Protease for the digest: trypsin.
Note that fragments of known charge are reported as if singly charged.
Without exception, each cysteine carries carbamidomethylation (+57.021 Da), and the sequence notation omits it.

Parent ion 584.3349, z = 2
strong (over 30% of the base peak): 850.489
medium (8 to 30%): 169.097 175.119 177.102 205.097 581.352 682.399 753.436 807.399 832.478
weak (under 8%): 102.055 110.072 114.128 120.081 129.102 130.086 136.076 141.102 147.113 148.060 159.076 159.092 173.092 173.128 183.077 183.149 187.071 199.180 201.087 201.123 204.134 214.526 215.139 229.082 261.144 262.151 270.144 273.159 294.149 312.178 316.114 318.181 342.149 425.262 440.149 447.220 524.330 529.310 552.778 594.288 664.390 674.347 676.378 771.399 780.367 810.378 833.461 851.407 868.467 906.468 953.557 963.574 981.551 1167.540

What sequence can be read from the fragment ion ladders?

For precursor m/z 584.3349 and charge 2+: neutral mass 1166.655 Da.

Stepping through the y ions from the C-terminus, beginning from water plus a proton (19.018):
y1 175.119: +156.101 = R
y2 312.178: +137.059 = H
y3 425.262: +113.084 = L/I
y4 524.330: +99.068 = V
y5 581.352: +57.022 = G
y6 682.399: +101.047 = T
y7 753.436: +71.037 = A
y8 850.489: +97.053 = P
y9 963.574: +113.085 = L/I
Difference between MH+ and the last y ion: 204.09 = perhaps F + G (order unknown)

The b ladder begins at 1.007 (a proton) and is read from the N-terminus:
b2 205.097: +204.090 = perhaps F + G (order unknown)
b3 318.181: +113.084 = L/I

Reading, N- to C-terminus: [gap 204.090]LPATGVLHR (unresolved stretches are given as masses). Any L could be I.

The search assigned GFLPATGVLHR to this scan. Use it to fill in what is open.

Gap 204.090 -> GF (204.090)
The peptide's calculated mass is 1166.656 Da.

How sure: very high, 99%
Fragment matches:
imm(H)	110.072
imm(F)	120.081
internal PA-CO	141.102
internal TG	159.076
internal PA	169.097
internal AT	173.092
y1+	175.119
a2+	177.102
b2+	205.097
internal PAT	270.144
y2+	312.178
b3+	318.181
y3+	425.262
y4+	524.330
y5+	581.352
y6-H2O+	664.390
y6+	682.399
y7+	753.436
y8-H2O+	832.478
y8-NH3+	833.461
y8+	850.489
y9+	963.574